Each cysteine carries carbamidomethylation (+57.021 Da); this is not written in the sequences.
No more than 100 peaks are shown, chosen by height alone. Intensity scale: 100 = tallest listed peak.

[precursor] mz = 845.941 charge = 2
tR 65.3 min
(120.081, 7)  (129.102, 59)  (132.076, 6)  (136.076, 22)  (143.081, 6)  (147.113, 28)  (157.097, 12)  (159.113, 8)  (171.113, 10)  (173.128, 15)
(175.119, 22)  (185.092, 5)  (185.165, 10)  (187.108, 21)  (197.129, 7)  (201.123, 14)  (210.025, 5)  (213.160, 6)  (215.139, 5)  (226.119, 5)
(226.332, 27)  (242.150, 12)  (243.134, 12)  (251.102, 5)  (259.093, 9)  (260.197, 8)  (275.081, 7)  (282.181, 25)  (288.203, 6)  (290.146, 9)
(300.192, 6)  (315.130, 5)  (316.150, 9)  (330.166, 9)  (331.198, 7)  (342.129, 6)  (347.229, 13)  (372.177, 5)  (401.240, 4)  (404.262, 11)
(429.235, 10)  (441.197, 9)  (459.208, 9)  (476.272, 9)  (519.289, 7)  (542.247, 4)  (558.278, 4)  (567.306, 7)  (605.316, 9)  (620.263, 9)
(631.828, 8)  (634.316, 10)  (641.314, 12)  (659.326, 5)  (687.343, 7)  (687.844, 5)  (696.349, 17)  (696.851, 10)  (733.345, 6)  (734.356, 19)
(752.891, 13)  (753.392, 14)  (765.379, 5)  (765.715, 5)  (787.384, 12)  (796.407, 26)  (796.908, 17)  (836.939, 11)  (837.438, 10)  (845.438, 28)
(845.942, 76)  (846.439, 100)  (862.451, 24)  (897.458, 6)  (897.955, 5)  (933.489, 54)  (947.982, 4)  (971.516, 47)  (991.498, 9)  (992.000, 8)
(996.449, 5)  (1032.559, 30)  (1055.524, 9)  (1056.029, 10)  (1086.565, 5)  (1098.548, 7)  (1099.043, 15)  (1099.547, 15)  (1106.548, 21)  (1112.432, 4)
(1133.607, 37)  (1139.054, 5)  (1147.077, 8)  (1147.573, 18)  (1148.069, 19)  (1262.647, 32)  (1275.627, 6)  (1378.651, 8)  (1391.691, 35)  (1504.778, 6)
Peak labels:
147.113: y1
260.197: y2
347.229: y3
476.272: y4
605.316: y5
734.356: y6
862.451: y7
933.489: y8
1032.559: y9
1133.607: y10
567.306: y10^2+
1262.647: y11
631.828: y11^2+
1391.691: y12
696.349: y12^2+
1504.778: y13
752.891: y13^2+
796.407: y14^2+
187.108: b2
300.192: b3
429.235: b4
558.278: b5
659.326: b6
1086.565: b10
129.102: y1-H2O
687.343: y12-H2O^2+
282.181: b3-H2O
641.314: b6-H2O
159.113: a2
401.240: a4
836.939: prec-H2O^2+
845.942: prec^2+
171.113: internal-VA
173.128: internal-SI-CO
201.123: internal-SI
215.139: internal-IE-CO
243.134: internal-IE
259.093: internal-EE
330.166: internal-SIE
372.177: internal-IEE
459.208: internal-SIEE
687.844: y12-H2O^2+ isotope
696.851: y12^2+ isotope
753.392: y13^2+ isotope
796.908: y14^2+ isotope
837.438: prec-H2O^2+ isotope
846.439: prec^2+ isotope
Call: VSIEETVAKEEESLK
Probability correct: 0.99
Modified residues: none
Monoisotopic mass: 1689.8673 Da
Intensity explained: 62%
Backbone bonds with an ion: 14 of 14
Protein: Microtubule-associated protein 2 (Map2, P15146)
Protein positions: 448-462
Precursor neutral mass: 1689.867 Da
Further peaks fit a co-eluting peptide: AAVPSGASTGIYEALELRDNDKTR, charge 3, m/z 845.43; its peaks: b2 143.081, y1 175.119, b3 242.150, y3 404.262, y4 519.289, b14 1275.627

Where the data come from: This one is from Rattus norvegicus. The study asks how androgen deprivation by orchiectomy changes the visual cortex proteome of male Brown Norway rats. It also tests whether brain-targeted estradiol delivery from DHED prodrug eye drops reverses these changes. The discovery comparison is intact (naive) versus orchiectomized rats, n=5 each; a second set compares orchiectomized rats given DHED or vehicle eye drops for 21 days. The peptides come from proteins digested with trypsin. The mass spectrometer was Orbitrap Exploris 480.